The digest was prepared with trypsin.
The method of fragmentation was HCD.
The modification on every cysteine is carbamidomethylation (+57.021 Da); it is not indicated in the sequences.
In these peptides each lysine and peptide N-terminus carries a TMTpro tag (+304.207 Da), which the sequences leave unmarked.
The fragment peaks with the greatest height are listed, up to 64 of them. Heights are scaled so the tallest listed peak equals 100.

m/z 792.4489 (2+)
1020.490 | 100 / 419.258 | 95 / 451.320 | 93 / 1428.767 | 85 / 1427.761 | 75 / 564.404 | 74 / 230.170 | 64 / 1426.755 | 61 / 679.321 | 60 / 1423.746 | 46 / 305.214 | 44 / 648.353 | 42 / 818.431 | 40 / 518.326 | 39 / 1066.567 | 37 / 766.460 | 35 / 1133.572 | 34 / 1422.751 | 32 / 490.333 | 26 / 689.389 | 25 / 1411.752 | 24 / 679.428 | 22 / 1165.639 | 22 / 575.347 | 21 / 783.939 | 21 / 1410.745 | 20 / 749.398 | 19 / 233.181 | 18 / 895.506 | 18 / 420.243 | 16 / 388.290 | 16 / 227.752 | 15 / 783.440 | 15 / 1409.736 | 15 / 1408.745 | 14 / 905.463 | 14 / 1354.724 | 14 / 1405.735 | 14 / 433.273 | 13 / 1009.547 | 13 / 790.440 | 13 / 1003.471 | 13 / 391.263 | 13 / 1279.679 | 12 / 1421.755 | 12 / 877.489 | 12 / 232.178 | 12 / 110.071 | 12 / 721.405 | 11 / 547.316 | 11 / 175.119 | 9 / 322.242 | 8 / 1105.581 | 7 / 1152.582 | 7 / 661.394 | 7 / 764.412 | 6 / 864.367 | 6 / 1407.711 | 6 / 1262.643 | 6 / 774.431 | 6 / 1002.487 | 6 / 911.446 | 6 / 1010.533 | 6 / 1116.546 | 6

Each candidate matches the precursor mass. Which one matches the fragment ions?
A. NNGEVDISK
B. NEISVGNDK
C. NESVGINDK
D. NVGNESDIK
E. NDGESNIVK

D fits best. How many b and y ions does each candidate match? 7 for A, 5 for B, 4 for C, 16 for D and 4 for E.

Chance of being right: 0.99
Fragment assignments:
whole tag	305.214
a1	391.263
b1	419.258
y1	451.320
a2	490.333
b2	518.326
y2	564.404
b3	575.347
a4	661.394
y3	679.428
b4	689.389
y4	766.460
prec-H2O^2	783.440
prec-NH3^2	783.939
a5	790.440
b5	818.431
y5-H2O	877.489
y5	895.506
b6	905.463
b7-H2O	1002.487
b7-NH3	1003.471
y6	1009.547
b7	1020.490
y7	1066.567
a8	1105.581
b8-NH3	1116.546
b8	1133.572
y8	1165.639